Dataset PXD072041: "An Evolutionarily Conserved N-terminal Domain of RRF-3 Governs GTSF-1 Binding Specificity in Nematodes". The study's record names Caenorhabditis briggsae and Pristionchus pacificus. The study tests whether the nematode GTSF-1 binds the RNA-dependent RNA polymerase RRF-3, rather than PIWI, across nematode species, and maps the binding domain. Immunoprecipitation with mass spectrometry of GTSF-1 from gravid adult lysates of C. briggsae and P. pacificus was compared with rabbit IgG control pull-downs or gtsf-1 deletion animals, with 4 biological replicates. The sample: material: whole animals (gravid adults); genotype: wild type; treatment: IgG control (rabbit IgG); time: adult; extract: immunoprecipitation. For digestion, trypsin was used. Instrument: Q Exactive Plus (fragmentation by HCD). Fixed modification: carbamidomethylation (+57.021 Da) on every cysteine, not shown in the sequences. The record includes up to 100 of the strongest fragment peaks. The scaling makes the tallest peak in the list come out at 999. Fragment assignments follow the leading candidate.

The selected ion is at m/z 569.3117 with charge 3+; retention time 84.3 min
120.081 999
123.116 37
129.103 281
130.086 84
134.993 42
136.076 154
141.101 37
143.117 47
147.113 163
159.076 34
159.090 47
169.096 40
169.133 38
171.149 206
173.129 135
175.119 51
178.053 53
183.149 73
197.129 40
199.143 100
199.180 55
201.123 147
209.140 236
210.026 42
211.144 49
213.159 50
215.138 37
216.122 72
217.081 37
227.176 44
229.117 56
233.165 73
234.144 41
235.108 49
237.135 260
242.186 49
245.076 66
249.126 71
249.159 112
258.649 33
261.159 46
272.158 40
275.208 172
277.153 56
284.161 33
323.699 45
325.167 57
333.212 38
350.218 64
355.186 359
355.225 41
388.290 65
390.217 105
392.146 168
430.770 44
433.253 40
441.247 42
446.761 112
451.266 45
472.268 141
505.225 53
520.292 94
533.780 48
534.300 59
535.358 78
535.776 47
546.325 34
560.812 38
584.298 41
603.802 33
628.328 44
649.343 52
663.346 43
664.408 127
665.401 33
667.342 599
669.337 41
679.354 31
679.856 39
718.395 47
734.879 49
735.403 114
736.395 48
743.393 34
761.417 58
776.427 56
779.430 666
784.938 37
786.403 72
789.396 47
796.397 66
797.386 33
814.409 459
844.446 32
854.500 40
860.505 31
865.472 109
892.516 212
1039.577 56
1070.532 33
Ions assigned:
- y1 +K, 147.113
- y2 +K, 275.208
- y3 +I, 388.290
- y4 +F, 535.358
- y5 +E, 664.408
- y6 +D, 779.430
- y6++, 390.217
- y7 +I, 892.516
- y7++, 446.761
- y8 +F, 1039.577
- y8++, 520.292
- y10++ +TD, 628.328
- y12++ +LT, 735.403
- y13++ +V, 784.938
- b2 +HV, 237.135
- b3 +L, 350.218
- b4 +T, 451.266
- b6 +TD, 667.342
- b7 +F, 814.409
- y1-H2O, 129.103
- y1-NH3, 130.086
- y5-H2O++, 323.699
- y6-H2O, 761.417
- y13-NH3++, 776.427
- b4-H2O, 433.253
- b5-H2O, 534.300
- b6-H2O, 649.343
- b6-H2O++, 325.167
- b7-H2O, 796.397
- a2, 209.140
- int(LT-H2O), 197.129
- int(ID-CO), 201.123
- int(VL), 213.159
- int(LT), 215.138
- int(TD), 217.081
- int(ID), 229.117
- int(FI-CO), 233.165
- int(IK), 242.186
- int(DE), 245.076
- int(FI), 261.159
- int(DEF), 392.146
- int(FIDE), 505.225
- immonium F, 120.081
Top hit: HVLTTDFIDEFIKK, 99%
Mods: none
Mass error: +2.7 ppm
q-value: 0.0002
Species: Pristionchus pacificus